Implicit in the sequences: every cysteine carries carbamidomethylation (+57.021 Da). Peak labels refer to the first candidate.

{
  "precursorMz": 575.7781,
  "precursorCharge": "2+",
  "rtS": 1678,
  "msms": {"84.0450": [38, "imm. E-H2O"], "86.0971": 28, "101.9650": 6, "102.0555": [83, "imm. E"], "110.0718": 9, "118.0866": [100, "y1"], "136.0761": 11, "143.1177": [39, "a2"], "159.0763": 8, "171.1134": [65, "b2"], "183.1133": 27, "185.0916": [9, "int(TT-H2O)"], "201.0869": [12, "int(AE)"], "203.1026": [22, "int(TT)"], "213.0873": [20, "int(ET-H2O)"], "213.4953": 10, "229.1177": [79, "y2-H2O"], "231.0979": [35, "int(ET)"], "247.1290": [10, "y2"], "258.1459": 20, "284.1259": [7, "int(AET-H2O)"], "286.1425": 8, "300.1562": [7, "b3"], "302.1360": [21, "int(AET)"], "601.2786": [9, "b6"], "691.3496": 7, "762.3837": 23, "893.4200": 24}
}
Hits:
1. VAETAETTTEV (firm, 99%)
Monoisotopic mass: 1149.5401 Da
Precursor mass error: +1.3 ppm
Bonds covered: 5 of 10
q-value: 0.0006
Measured neutral mass: 1149.542 Da

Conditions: Material from Microbacterium sp. was analysed. Sample conditions: strain: HG3. The proteins were cleaved with trypsin. Instrument | Q Exactive HF.